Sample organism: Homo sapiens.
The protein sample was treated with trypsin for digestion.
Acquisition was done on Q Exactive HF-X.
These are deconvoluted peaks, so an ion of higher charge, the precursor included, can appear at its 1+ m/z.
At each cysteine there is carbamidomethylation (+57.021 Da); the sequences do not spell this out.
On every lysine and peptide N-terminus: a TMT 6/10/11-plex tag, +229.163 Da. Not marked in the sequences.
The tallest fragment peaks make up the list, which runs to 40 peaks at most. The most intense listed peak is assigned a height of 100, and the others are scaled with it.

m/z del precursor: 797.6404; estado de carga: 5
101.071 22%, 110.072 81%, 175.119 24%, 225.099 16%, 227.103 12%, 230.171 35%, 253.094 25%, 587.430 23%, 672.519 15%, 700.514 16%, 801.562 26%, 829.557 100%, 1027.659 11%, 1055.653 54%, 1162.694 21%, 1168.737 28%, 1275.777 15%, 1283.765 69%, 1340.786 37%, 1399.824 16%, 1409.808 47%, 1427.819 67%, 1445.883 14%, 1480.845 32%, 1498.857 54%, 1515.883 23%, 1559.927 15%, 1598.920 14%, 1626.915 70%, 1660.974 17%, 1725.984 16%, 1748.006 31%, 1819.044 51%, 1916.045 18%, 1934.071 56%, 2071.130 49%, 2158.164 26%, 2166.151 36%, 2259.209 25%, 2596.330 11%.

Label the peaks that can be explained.
175.119 = y1 +R, 1162.694 = y7, 1275.777 = y8 +I, 1445.883 = y10 +GL, 1559.927 = y11 +N, 1660.974 = y12 +T, 1748.006 = y13 +S, 1819.044 = y14 +A, 1934.071 = y15 +D, 2071.130 = y16 +H, 2158.164 = y17 +S, 2259.209 = y18 +T, 587.430 = b1 +K, 700.514 = b2 +I, 829.557 = b3 +E, 1055.653 = b5 +PE, 1168.737 = b6 +L, 1283.765 = b7 +D, 1340.786 = b8 +G, 1427.819 = b9 +S, 1498.857 = b10 +A, 1626.915 = b11 +Q, 1725.984 = b12 +V, 2166.151 = b16, 2596.330 = b21, 1916.045 = y15-H2O, 1409.808 = b9-H2O, 1480.845 = b10-H2O, 672.519 = a2, 801.562 = a3, 1027.659 = a5, 1399.824 = a9, 1598.920 = a11, 225.099 = internal SH, 227.103 = internal EP, 253.094 = internal HD, 101.071 = immonium Q, 110.072 = immonium H, 230.171 = tag ion

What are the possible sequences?
1. KIEPELDGSAQVTSHDASTNGLINFIKQQR	almost certain